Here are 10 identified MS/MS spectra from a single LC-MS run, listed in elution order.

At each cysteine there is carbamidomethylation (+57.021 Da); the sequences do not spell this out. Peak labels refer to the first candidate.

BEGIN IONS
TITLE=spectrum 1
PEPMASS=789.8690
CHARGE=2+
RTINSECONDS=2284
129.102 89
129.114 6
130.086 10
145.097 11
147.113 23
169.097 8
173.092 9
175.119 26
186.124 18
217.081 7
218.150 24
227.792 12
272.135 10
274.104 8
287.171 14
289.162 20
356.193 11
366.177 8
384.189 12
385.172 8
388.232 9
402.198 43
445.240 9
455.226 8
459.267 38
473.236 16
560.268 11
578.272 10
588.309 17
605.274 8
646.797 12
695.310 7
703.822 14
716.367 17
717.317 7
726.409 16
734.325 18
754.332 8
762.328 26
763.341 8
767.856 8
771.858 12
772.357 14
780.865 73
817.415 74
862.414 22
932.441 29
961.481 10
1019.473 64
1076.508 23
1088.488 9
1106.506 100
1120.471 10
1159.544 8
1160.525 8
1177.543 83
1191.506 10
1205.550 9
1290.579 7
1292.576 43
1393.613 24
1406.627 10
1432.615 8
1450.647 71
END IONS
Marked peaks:
- 129.114: imm R
- 169.097: b2-NH3
- 175.119: y1
- 186.124: b2
- 217.081: internal TD
- 272.135: y2-NH3
- 274.104: internal GTD
- 287.171: b3
- 289.162: y2
- 384.189: b4-H2O
- 385.172: b4-NH3
- 388.232: y3
- 402.198: b4
- 445.240: a5
- 455.226: b5-H2O
- 459.267: y4
- 473.236: b5
- 560.268: b6
- 588.309: y5
- 716.367: y6
- 717.317: y14-NH3^2
- 734.325: a8
- 762.328: b8
- 780.865: precursor-H2O^2
- 817.415: y7
- 932.441: y8
- 1019.473: y9
- 1088.488: y10-H2O
- 1106.506: y10
- 1120.471: b11
- 1160.525: y11-NH3
- 1177.543: y11
- 1191.506: b12
- 1290.579: b13
- 1292.576: y12
- 1393.613: y13
- 1450.647: y14
Peptide: KGTDASSDTQEAVNR
Chance of being right: 99%
Observed mass: 1577.723 Da
Another precursor seems to contribute: ATNSEDVKEEEEAK (2+, m/z 789.86): y1 147.113, b2 173.092, y2 218.150, y5 605.274, y7 862.414, y8 961.481, y9 1076.508, y10 1205.550, y12 1406.627, b13 1432.615

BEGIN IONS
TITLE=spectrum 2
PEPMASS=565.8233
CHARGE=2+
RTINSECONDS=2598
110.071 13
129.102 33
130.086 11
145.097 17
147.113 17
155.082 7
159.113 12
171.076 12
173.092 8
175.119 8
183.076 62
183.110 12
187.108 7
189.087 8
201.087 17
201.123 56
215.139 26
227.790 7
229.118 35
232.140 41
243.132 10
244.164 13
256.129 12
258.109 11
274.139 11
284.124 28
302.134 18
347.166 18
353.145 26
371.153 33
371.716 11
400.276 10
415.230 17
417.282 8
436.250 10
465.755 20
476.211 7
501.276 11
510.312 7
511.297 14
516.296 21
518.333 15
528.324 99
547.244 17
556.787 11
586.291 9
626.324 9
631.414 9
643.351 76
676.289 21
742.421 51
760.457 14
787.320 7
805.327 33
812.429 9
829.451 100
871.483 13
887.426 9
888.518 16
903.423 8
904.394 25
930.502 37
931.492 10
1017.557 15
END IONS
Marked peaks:
- 129.102: y1-H2O
- 130.086: y1-NH3
- 147.113: y1
- 215.139: a2
- 243.132: b2
- 417.282: y4
- 436.250: y8-NH3^2
- 518.333: y5
- 631.414: y6
- 760.457: y7
- 871.483: y8-NH3
- 888.518: y8
- 1017.557: y9
Peptide: IEQELTAAKK
Chance of being right: 90%
Observed mass: 1129.632 Da

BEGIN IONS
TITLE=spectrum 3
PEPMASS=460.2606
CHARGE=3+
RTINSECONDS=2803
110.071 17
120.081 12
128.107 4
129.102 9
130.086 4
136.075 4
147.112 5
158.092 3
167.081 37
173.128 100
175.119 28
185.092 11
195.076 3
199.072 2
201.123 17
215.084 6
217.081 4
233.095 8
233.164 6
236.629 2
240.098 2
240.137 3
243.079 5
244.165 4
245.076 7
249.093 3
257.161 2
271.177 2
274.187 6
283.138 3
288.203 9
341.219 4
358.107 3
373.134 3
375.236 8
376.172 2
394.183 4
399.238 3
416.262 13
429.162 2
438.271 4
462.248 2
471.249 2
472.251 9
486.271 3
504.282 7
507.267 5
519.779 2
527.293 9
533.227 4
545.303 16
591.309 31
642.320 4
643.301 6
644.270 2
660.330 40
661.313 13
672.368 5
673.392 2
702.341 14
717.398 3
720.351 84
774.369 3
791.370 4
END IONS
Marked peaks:
- 110.071: imm H
- 129.102: y1-H2O
- 130.086: y1-NH3
- 147.112: y1
- 244.165: y2
- 341.219: y3
- 376.172: b3-H2O
- 394.183: b3
- 438.271: y4
- 462.248: b8-H2O^2
- 471.249: b8^2
- 507.267: b4
- 519.779: b9^2
- 717.398: b6
Peptide: HQQIPLHSPPPK
Chance of being right: 90%
Observed mass: 1377.760 Da

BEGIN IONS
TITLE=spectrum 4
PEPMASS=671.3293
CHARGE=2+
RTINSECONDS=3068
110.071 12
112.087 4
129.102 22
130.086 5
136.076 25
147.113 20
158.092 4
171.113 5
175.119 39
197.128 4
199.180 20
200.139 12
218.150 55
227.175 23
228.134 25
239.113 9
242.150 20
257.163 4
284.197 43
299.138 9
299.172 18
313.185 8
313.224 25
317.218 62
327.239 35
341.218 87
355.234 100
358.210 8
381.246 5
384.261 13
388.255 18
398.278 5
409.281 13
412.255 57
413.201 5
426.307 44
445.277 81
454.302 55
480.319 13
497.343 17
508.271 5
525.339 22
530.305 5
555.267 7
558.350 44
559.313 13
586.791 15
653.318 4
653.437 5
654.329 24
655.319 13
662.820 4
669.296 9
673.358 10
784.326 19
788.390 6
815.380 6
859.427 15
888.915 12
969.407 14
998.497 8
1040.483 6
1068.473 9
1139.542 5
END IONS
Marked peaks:
- 112.087: imm R-NH3
- 136.076: imm Y
- 158.092: y1-NH3
- 175.119: y1
- 257.163: y2-NH3
- 299.138: a2
- 508.271: y9^2
- 662.820: precursor-NH3^2
- 669.296: b5
- 673.358: y6
- 784.326: b6
- 788.390: y7
- 859.427: y8
- 969.407: b8
- 998.497: y9-NH3
- 1040.483: a9
- 1068.473: b9
Peptide: YYRADDANVVR
Chance of being right: 90%
Observed mass: 1340.644 Da

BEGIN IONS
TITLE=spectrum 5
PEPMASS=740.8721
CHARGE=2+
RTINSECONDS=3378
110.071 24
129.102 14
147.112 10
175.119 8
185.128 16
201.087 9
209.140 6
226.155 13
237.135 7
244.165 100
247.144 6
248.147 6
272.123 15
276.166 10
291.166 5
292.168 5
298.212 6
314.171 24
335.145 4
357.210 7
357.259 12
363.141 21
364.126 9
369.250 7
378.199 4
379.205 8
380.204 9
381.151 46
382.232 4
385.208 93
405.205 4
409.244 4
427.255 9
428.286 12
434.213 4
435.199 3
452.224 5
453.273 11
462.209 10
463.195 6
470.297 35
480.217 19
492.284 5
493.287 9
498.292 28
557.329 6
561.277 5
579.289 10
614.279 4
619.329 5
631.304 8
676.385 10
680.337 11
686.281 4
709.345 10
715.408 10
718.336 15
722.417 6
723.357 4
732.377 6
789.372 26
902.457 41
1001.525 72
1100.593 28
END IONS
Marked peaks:
- 110.071: imm H
- 175.119: y1
- 276.166: y2
- 363.141: b3-H2O
- 364.126: b3-NH3
- 381.151: b3
- 405.205: y3
- 452.224: a4
- 462.209: b4-H2O
- 463.195: b4-NH3
- 480.217: b4
- 561.277: b5-H2O
- 579.289: b5
- 614.279: y5-NH3
- 619.329: y11^2
- 631.304: y5
- 718.336: y6
- 789.372: y7
- 902.457: y8
- 1001.525: y9
- 1100.593: y10
Peptide: ENHVVLASPEETR
Chance of being right: 99%
Observed mass: 1479.730 Da

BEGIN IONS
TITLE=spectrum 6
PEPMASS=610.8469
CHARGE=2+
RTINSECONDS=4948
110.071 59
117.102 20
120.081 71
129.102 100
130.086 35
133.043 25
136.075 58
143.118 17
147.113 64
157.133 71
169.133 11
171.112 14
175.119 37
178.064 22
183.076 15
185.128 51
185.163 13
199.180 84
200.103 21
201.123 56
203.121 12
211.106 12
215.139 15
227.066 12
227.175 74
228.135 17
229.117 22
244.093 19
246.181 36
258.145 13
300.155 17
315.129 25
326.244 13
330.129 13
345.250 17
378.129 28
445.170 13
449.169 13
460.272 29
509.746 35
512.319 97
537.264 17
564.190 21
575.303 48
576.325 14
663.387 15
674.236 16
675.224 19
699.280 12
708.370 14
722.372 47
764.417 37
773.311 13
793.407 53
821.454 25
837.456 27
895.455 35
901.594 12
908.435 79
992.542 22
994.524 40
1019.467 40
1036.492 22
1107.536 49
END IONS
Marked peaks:
- 129.102: y1-H2O
- 130.086: y1-NH3
- 147.113: y1
- 199.180: a2
- 227.175: b2
- 258.145: y2-NH3
- 326.244: b3
- 764.417: y7
- 895.455: y8
- 994.524: y9
Peptide: LLVMTSTSLQK
Chance of being right: 99%
Observed mass: 1219.679 Da
Another precursor seems to contribute: IAQDAFDDVVK (2+, m/z 610.81): b2 185.128, y2 246.181, y3 345.250, y5 575.303, y6 722.372, y7 793.407, y8 908.435, y9 1036.492, y10 1107.536

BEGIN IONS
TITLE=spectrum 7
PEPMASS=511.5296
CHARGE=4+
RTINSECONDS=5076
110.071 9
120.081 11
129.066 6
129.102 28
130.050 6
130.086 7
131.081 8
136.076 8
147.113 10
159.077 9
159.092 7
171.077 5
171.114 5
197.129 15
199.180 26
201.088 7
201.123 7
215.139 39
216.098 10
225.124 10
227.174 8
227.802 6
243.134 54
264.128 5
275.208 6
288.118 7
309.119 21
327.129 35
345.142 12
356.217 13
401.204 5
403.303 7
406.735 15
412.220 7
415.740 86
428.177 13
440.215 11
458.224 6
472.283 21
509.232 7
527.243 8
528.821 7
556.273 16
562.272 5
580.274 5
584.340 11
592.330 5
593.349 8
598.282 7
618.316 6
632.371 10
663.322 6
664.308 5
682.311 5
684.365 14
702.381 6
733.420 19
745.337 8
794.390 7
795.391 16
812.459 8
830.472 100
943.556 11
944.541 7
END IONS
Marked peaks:
- 129.102: y1-H2O
- 130.086: y1-NH3
- 131.081: internal SA-CO
- 147.113: y1
- 159.077: internal SA
- 199.180: internal LL-CO
- 201.088: internal AE
- 201.123: internal IS
- 215.139: internal EI-CO
- 216.098: internal SQ
- 225.124: internal EI-H2O
- 227.174: internal LL
- 243.134: internal EI
- 275.208: y2
- 288.118: internal SAE
- 327.129: b3-H2O
- 345.142: b3
- 356.217: internal IEL
- 401.204: internal ISAE
- 403.303: y3
- 406.735: y7-H2O^2
- 415.740: y7^2
- 428.177: internal PTND
- 440.215: b4-H2O
- 458.224: b4
- 472.283: y8^2
- 527.243: b5-H2O
- 528.821: y9^2
- 556.273: internal PTNDK
- 584.340: y10-H2O^2
- 593.349: y10^2
- 598.282: b6-H2O
- 632.371: y5
- 684.365: internal PTNDKK
- 733.420: y6
- 745.337: b7
- 812.459: y7-H2O
- 830.472: y7
- 943.556: y8
Peptide: ESQISAEIELLPTNDKKK
Chance of being right: 99%
Observed mass: 2042.089 Da

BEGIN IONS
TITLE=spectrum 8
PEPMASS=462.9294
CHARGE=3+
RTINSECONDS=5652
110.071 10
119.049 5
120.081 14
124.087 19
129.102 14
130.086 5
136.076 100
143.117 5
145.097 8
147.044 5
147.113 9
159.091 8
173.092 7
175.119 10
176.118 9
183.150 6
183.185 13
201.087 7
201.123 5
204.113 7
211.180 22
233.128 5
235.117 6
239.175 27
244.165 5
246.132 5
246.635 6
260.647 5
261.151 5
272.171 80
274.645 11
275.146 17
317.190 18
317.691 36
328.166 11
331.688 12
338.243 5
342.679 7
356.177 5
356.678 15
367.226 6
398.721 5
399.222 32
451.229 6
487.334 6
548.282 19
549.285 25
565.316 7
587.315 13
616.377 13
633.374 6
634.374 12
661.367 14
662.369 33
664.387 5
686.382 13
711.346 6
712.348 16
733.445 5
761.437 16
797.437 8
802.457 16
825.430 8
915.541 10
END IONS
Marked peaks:
- 129.102: y1-H2O
- 130.086: y1-NH3
- 145.097: a2
- 147.113: y1
- 159.091: imm W
- 173.092: b2
- 487.334: y4
- 616.377: y5
- 802.457: y6
- 915.541: y7
Peptide: ATEAVLWEALRK
Chance of being right: 90%
Observed mass: 1385.766 Da

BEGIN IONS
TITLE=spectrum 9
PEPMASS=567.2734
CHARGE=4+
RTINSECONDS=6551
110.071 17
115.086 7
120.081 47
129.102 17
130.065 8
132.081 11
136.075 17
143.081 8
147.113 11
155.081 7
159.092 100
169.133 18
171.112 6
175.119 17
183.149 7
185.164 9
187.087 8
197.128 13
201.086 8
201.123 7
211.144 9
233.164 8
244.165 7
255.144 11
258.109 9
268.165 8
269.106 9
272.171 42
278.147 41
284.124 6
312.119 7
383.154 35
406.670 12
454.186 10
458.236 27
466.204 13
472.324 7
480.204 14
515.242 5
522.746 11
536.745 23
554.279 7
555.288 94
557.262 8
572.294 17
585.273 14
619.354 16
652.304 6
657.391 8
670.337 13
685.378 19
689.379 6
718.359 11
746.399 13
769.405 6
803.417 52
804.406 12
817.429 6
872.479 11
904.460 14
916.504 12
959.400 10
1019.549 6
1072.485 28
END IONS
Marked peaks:
- 110.071: imm H
- 120.081: imm F
- 155.081: internal PG
- 159.092: imm W
- 169.133: internal PV-CO
- 171.112: internal VA
- 175.119: y1
- 183.149: internal LP-CO
- 197.128: internal PV
- 201.086: internal AE
- 211.144: internal LP
- 255.144: y2-NH3
- 258.109: internal AEG
- 268.165: internal PVA
- 269.106: b2
- 272.171: y2
- 278.147: y5^2
- 284.124: internal PGE
- 406.670: b6^2
- 458.236: y4
- 480.204: b7^2
- 515.242: b4
- 536.745: b8^2
- 555.288: y5
- 585.273: b9^2
- 652.304: b5
- 959.400: b7
- 1072.485: b8
Peptide: MHFVHCFLPVAEGWPGEPR
Chance of being right: 99%
Observed mass: 2265.064 Da
Another precursor seems to contribute: RWQTLLSVDDLVEK (3+, m/z 567.98): y1 147.113, b4 572.294, b5 685.378, y6 718.359, y7 817.429, y8 904.460

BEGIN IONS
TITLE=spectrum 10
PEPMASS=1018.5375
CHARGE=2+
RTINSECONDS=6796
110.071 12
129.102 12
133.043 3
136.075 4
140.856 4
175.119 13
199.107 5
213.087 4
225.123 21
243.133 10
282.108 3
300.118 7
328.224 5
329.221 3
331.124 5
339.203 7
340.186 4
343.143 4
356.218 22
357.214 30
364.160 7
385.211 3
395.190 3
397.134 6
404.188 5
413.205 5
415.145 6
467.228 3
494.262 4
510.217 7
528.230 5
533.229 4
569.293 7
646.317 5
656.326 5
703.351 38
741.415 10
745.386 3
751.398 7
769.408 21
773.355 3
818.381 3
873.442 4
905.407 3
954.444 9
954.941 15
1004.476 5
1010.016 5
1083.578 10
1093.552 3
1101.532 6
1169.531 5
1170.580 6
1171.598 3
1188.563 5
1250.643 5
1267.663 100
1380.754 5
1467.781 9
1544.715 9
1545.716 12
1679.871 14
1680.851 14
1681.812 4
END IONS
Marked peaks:
- 175.119: y1
- 213.087: internal DP
- 225.123: internal IE-H2O
- 243.133: internal IE
- 282.108: internal PDS-H2O
- 300.118: internal PDS
- 329.221: a3
- 339.203: b3-H2O
- 340.186: b3-NH3
- 357.214: b3
- 385.211: internal SIPS
- 404.188: y3
- 413.205: internal PDSI
- 415.145: internal DPDS
- 533.229: y4
- 569.293: b5
- 646.317: y5
- 656.326: b6
- 741.415: a7
- 745.386: y6
- 751.398: b7-H2O
- 769.408: b7
- 873.442: y7
- 1010.016: precursor-NH3^2
- 1083.578: y9
- 1250.643: y11-NH3
- 1267.663: y11
- 1380.754: y12
- 1467.781: y13
- 1679.871: y15
Peptide: KLDPDSIPSPIQVIENDR
Chance of being right: 99%
Observed mass: 2035.060 Da

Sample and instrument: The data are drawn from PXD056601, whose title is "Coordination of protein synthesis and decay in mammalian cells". Sample: Mus musculus. Proteolysis was carried out with trypsin. Spectra were acquired by HCD fragmentation; the instrument was Orbitrap Exploris 480.